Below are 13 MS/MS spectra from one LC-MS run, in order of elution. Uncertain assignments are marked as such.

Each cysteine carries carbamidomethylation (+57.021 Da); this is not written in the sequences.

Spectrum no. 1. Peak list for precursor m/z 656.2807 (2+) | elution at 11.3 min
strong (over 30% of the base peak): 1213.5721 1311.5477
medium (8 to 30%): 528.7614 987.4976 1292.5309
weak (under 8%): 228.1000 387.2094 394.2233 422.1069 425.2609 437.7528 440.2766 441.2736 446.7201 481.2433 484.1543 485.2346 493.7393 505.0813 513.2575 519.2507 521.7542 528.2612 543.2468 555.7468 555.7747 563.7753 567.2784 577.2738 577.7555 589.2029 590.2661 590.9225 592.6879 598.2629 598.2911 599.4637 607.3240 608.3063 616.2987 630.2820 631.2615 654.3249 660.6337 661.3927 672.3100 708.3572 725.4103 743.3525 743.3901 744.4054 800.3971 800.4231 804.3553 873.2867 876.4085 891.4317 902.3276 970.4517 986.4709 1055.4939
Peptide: SAS(ph)WGSTDHRK [85%]
Interpreted peaks:
- b3-H3PO4, 228.1000
- y3, 440.2766
- y8-NH3++, 485.2346
- y8++, 493.7393
- y9-H3PO4++, 528.2612
- y9-H3PO4++ isotope, 528.7614
- y10-H3PO4++, 563.7753
- y6, 743.3901
- y7, 800.3971
- y8, 986.4709
- y9-H3PO4, 1055.4939
- precursor, 1311.5477

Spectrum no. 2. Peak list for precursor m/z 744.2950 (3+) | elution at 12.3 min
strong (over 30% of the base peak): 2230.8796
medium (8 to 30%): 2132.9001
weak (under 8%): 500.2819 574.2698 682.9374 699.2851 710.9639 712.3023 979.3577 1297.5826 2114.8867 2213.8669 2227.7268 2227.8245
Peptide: GQSQTS(ph)PDHRSDTSS(ph)PEVR [15%]; alternatively GQS(ph)QTSPDHRSDTSS(ph)PEVR [10%]
The site of the modification is ambiguous.
Interpreted peaks, taking the likeliest candidate:
- y4, 500.2819
- b17++, 979.3577
- precursor, 2230.8796

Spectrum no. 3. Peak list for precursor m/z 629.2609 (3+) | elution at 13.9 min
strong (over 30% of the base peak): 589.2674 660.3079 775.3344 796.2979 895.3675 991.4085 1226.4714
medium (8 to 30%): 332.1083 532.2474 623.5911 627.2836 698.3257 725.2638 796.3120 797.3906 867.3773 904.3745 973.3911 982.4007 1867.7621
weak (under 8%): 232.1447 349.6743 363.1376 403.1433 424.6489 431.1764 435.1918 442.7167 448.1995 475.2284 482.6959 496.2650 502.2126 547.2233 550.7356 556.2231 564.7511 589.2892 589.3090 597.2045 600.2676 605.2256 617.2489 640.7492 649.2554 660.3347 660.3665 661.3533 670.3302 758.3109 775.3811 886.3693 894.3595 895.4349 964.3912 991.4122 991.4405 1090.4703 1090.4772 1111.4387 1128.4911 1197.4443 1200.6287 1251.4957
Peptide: SDS(ph)RAQAVSEDAGGNEGR [55%]; alternatively S(ph)DSRAQAVSEDAGGNEGR [45%]
The site of the modification is ambiguous.
Interpreted peaks, taking the likeliest candidate:
- y2, 232.1447
- int(SED), 332.1083
- b6++, 363.1376
- int(SEDA), 403.1433
- int(VSED), 431.1764
- b9-H3PO4++, 442.7167
- y4, 475.2284
- b9-H2O++, 482.6959
- y5, 532.2474
- b10-H2O++, 547.2233
- b10++, 556.2231
- b11-H3PO4++, 564.7511
- y6, 589.2674
- b5, 597.2045
- b12-H3PO4++, 600.2676
- b11-NH3++, 605.2256
- precursor-NH3+++, 623.5911
- b6-H3PO4, 627.2836
- b12-NH3++, 640.7492
- b12++, 649.2554
- y7, 660.3079
- b7-H3PO4, 698.3257
- b6, 725.2638
- y8-NH3, 758.3109
- y8, 775.3344
- b7, 796.2979
- b8-H3PO4, 797.3906
- a8, 867.3773
- y9-H2O, 886.3693
- b8, 895.3675
- y9, 904.3745
- b9-H2O, 964.3912
- y10-H2O, 973.3911
- b9, 982.4007
- y10, 991.4085
- y11, 1090.4772
- b10, 1111.4387
- b11-H3PO4, 1128.4911
- b11, 1226.4714

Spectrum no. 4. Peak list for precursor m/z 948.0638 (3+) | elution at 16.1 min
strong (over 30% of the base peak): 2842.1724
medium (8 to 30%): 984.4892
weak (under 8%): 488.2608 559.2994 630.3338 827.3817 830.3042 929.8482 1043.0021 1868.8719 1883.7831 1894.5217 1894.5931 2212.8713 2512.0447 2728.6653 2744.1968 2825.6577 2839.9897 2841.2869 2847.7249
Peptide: TTES(ph)GSDSESKPDQEAEPQEAAGAQGR [15%]; alternatively TTESGS(ph)DSESKPDQEAEPQEAAGAQGR [15%]; alternatively TTESGSDS(ph)ESKPDQEAEPQEAAGAQGR [10%]; alternatively TT(ph)ESGSDSESKPDQEAEPQEAAGAQGR [5%]
The site of the modification is ambiguous.
Interpreted peaks, taking the likeliest candidate:
- y5, 488.2608
- y6, 559.2994
- y7, 630.3338
- y16++, 827.3817
- b17++, 929.8482
- y10, 984.4892
- y18, 1868.8719
- b20, 2212.8713
- precursor, 2842.1724

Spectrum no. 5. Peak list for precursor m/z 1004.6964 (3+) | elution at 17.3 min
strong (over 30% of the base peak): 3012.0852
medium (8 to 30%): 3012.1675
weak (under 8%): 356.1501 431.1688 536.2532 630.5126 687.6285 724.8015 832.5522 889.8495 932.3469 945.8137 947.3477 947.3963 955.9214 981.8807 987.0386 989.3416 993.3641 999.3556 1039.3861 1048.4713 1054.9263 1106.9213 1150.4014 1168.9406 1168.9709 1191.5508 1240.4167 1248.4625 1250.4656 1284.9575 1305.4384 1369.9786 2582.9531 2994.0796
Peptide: GDEQSCEEDVS(ph)SDTCPKEEDTEEEK [30%]; alternatively GDEQSCEEDVSS(ph)DTCPKEEDTEEEK [25%]; alternatively GDEQSCEEDVSSDTCPKEEDT(ph)EEEK [20%]; alternatively GDEQSCEEDVSSDT(ph)CPKEEDTEEEK [10%]
The site of the modification is ambiguous.
Interpreted peaks, taking the likeliest candidate:
- y7-H2O++, 431.1688
- y15++, 932.3469
- y23+++, 947.3477
- y16++, 981.8807
- y17++, 1039.3861
- y18-H3PO4++, 1054.9263
- y20++, 1248.4625
- b12-H3PO4, 1305.4384
- y21, 2582.9531
- precursor, 3012.0852

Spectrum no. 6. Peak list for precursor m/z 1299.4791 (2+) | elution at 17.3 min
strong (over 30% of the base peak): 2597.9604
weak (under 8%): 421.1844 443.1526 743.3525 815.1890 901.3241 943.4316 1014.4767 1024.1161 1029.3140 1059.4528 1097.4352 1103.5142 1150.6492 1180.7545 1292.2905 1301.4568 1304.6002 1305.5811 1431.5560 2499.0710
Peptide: KVEEEQEADEEDVS(ph)EEEAES(ph)K [90%]
Interpreted peaks:
- y3, 443.1526
- b6, 743.3525
- y7, 901.3241
- b8, 943.4316
- b12, 1431.5560

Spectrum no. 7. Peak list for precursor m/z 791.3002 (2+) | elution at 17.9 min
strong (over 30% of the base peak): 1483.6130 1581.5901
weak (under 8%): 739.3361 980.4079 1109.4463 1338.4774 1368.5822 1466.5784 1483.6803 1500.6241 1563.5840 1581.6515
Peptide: DKMEGS(ph)DFESSGGR [80%]
Interpreted peaks:
- y7, 739.3361
- y10-H3PO4, 980.4079
- y11-H3PO4, 1109.4463
- y12, 1338.4774
- y13-H3PO4, 1368.5822
- y13, 1466.5784
- precursor, 1581.5901

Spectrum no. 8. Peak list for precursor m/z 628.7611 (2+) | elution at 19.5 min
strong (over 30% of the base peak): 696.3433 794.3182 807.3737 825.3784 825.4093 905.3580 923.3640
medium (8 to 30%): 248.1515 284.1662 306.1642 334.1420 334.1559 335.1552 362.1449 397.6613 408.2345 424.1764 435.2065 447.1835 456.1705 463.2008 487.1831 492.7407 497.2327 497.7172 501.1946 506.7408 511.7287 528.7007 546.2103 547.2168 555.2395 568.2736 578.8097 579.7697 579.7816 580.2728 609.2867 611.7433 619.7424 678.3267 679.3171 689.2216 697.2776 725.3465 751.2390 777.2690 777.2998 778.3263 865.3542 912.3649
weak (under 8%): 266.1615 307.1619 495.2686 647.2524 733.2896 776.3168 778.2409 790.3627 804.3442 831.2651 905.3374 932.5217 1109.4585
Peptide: FWESNS(ph)AAHK [99%]
Interpreted peaks:
- y2-H2O, 266.1615
- y2, 284.1662
- a2, 306.1642
- b2, 334.1559
- y7++, 397.6613
- y4-H2O, 408.2345
- a3, 435.2065
- b3, 463.2008
- y5-H3PO4, 495.2686
- y9-H2O++, 546.2103
- precursor-H3PO4++, 579.7697
- precursor-H2O++, 619.7424
- b5-NH3, 647.2524
- y7-H3PO4, 696.3433
- b6-H3PO4, 733.2896
- y7-H2O, 776.3168
- y7-NH3, 777.2998
- y7, 794.3182
- b7-H3PO4, 804.3442
- y8-H3PO4, 825.3784
- b6, 831.2651
- y8-H2O, 905.3580
- y8, 923.3640
- y9, 1109.4585

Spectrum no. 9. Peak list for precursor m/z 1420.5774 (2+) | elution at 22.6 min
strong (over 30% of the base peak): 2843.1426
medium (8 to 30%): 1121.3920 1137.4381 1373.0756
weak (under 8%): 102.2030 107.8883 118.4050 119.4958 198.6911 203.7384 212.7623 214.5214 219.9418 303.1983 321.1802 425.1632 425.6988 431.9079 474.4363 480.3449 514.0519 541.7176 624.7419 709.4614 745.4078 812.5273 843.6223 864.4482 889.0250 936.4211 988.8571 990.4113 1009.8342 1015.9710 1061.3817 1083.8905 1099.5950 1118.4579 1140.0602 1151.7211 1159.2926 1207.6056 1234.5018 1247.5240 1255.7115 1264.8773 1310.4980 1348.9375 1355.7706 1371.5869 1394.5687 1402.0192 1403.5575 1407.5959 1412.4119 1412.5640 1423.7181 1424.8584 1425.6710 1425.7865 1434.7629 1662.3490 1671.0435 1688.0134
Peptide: ENMAQESSIQEQGVTSNTSDSES(ph)SSK [20%]; alternatively ENMAQESSIQEQGVTSNTSDS(ph)ESSSK [15%]; alternatively ENMAQESSIQEQGVTSNTS(ph)DSESSSK [15%]
The site of the modification is ambiguous.
Interpreted peaks, taking the likeliest candidate:
- y3, 321.1802
- b9, 990.4113
- b10, 1118.4579
- y10, 1121.3920
- b11, 1247.5240
- precursor-H3PO4++, 1371.5869

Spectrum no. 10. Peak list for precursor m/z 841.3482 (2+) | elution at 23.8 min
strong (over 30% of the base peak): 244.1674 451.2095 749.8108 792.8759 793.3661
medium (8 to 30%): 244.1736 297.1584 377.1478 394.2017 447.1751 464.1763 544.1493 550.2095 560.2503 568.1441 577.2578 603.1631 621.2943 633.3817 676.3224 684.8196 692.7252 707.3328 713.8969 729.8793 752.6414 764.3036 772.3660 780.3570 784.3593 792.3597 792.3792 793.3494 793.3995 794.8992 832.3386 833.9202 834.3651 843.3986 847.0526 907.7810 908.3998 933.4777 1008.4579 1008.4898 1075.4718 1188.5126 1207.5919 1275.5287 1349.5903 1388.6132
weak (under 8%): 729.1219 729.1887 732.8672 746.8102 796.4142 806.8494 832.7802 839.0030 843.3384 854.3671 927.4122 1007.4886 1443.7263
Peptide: GS(ph)YSSIVNSSSSSDPK [45%]; alternatively GSYS(ph)SIVNSSSSSDPK [30%]; alternatively GSYSS(ph)IVNSSSSSDPK [15%]
The site of the modification is ambiguous.
Interpreted peaks, taking the likeliest candidate:
- y2, 244.1674
- b4-H3PO4, 377.1478
- b5-H3PO4, 464.1763
- b5-H2O, 544.1493
- b6-H3PO4, 577.2578
- b7-H3PO4, 676.3224
- y7, 707.3328
- precursor-H3PO4++, 792.3597
- precursor-H2O++, 832.3386
- y9, 908.3998
- y12, 1207.5919

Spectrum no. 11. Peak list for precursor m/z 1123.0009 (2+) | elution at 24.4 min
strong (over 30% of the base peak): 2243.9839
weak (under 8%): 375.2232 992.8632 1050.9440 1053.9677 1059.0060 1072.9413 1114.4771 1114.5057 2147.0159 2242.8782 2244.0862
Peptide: unidentified

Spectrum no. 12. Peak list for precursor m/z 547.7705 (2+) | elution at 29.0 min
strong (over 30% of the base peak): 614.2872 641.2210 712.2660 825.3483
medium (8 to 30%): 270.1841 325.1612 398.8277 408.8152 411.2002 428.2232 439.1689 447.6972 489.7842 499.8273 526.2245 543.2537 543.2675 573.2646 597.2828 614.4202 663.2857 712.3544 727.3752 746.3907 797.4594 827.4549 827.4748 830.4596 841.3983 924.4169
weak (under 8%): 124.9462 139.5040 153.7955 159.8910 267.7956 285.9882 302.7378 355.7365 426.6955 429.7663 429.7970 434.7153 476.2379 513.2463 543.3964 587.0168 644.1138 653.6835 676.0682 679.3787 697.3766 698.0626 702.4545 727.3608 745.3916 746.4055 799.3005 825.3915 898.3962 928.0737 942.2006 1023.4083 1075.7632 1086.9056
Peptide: GLVLADSS(ph)PR [98%]
Interpreted peaks:
- b3, 270.1841
- y4-H3PO4, 428.2232
- y3, 439.1689
- y5-H3PO4, 543.2537
- y6-H3PO4, 614.2872
- y6, 712.2660
- y7-H3PO4, 727.3752
- y7, 825.3483
- y8, 924.4169

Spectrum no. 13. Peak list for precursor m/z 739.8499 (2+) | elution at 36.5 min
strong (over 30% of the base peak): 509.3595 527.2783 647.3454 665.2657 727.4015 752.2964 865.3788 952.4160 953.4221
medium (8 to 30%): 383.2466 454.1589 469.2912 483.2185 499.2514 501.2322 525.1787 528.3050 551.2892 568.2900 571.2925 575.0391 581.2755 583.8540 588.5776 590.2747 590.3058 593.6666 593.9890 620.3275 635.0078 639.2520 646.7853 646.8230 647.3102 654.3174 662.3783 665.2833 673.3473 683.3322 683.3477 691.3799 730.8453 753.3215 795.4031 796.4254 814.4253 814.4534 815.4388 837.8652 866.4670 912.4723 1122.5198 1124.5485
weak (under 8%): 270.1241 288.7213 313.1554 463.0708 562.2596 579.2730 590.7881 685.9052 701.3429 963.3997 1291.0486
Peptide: GEIGGLSLSPS(ph)PER [99%]
Interpreted peaks:
- b6, 527.2783
- y11-H2O++, 581.2755
- y11++, 590.2747
- y12++, 646.8230
- y6-H3PO4, 654.3174
- y5, 665.2657
- b8, 727.4015
- precursor-H2O++, 730.8453
- y6, 752.2964
- b9-H2O, 796.4254
- b9, 814.4253
- y7, 865.3788
- y8, 952.4160
- y10, 1122.5198

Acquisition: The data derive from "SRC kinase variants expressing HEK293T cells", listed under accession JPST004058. The sample was sourced from Homo sapiens. Digestion protease: trypsin.